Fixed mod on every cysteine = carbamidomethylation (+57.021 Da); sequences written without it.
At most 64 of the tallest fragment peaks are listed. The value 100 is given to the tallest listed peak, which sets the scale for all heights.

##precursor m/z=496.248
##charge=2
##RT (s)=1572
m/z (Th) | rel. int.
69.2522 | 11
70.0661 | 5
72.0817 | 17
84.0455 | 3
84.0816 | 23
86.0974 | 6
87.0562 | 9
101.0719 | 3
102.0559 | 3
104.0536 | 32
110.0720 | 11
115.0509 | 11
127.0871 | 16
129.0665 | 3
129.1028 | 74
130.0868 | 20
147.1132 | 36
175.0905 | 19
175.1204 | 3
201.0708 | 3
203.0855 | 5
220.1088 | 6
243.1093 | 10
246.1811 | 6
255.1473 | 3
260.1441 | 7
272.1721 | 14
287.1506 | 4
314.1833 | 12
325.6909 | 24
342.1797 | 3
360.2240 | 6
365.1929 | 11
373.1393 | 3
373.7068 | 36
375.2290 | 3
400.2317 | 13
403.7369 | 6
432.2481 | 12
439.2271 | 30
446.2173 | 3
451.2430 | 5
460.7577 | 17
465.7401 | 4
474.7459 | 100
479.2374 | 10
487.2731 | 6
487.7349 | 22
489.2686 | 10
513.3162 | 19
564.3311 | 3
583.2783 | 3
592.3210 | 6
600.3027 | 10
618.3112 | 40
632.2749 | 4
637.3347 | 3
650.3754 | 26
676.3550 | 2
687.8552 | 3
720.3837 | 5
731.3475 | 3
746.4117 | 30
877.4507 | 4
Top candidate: KEMNNLDK (confidence 0.60) or none of these (confidence 0.40)
Neutral mass: 990.481 Da
Interpreted peaks: imm E-H2O (84.05); imm K-NH3 (84.08); imm L/I (86.10); imm N (87.06); imm E (102.06); imm M (104.05); y_1-H2O (129.10); y_1-NH3 (130.09); y_1 (147.11); b_4-H2O++ (243.11); y_3 (375.23); prec-NH3++ (487.73); y_4 (489.27)

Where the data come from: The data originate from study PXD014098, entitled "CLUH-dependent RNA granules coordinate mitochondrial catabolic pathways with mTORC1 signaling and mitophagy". The sample was taken from Mus musculus. Sample details: material: primary hepatocytes; genotype: liver-specific Cluh knockout. Protease: trypsin. The instrument in this experiment was Q Exactive; ions were fragmented by HCD.